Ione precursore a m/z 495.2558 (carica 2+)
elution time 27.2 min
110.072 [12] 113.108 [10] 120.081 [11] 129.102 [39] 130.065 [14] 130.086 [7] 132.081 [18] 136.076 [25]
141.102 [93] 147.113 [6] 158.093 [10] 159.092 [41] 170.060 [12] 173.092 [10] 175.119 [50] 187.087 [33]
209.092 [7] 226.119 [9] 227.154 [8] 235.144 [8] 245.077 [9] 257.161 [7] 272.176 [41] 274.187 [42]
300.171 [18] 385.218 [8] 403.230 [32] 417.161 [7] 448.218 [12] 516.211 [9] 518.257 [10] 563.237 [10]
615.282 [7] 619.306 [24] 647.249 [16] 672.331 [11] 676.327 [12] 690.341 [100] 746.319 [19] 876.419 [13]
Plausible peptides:
- LWATN[+0.9840]EVR | 0.99
Modifications: deamidation on N5
Chemical formula: C44H68N12O14
Mass error: -0.8 ppm
Matched intensity: 52%
Measured neutral mass: 988.497 Da
Explained peaks:
158.093: y1-NH3
159.092: Imm-W
173.092: int AT
175.119: y1
245.077: int N[+0.9840]E
257.161: y2-NH3
272.176: a2
274.187: y2
300.171: b2
385.218: y3-H2O
403.230: y3
417.161: int ATN[+0.9840]E
518.257: y4
619.306: y5
672.331: y6-H2O
690.341: y6
876.419: y7

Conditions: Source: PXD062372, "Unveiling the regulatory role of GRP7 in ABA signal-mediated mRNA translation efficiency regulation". Material from Arabidopsis thaliana was analysed. Anti-FLAG immunoprecipitation from three-day-old seedlings; elution in SDS buffer, Coomassie gel, in-gel DTT reduction, iodoacetamide alkylation, trypsin digestion, acetonitrile peptide extraction; nanoLC-MS/MS on Q Exactive. The sample: material: seedlings, 3 days old; strain: Col-0; genotype: pACTIN2::FLAG-eL18y transgenic; extract: anti-FLAG immunoprecipitate; method: in-gel digest, nanoLC-MS/MS Q Exactive. The sample was digested using trypsin. Fragmented by HCD.